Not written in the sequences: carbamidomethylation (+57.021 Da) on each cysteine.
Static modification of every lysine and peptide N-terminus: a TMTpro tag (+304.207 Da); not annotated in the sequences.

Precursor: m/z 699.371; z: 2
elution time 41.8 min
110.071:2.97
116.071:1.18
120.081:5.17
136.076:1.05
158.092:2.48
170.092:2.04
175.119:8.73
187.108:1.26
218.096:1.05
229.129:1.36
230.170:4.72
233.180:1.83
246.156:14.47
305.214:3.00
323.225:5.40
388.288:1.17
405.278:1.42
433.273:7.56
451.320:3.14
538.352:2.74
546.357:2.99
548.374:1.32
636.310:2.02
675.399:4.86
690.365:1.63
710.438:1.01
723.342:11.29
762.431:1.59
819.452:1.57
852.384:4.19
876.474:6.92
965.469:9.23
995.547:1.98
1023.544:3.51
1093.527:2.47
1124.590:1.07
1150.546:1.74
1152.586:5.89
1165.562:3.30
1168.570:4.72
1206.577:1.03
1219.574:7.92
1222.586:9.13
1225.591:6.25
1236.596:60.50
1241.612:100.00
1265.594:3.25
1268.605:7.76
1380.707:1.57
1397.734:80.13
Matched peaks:
- 175.119: y1 +R
- 246.156: y2 +A
- 636.310: y6
- 723.342: y7 +S
- 852.384: y8 +E
- 965.469: y9 +L
- 433.273: b1 +Q
- 546.357: b2 +L
- 675.399: b3 +E
- 762.431: b4 +S
- 819.452: b5 +G
- 876.474: b6 +G
- 1023.544: b7 +F
- 1152.586: b8 +E
- 158.092: y1-NH3
- 229.129: y2-NH3
- 405.278: a1
- 995.547: a7
- 1124.590: a8
- 690.365: p-H2O^2
- 1397.734: p
- 120.081: imm. F
- 305.214: cleaved tag
Proposed sequence: QLESGGFEAR (prob. 99%)
Modifications: only the fixed ones | Molecular formula: C54[13C]7H97N15[15N]2O20 | Residues whose order the peaks leave open: none

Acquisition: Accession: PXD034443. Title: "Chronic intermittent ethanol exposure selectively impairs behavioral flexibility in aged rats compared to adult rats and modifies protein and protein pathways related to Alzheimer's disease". The sample analysed here came from Rattus norvegicus. Conditions of this sample: material: hippocampus; time: young adult (8 weeks old at start); tmt mix: ethanol gavage and water gavage rats; fraction: 16. The protein sample was treated with trypsin for digestion. Instrument: Q Exactive HF.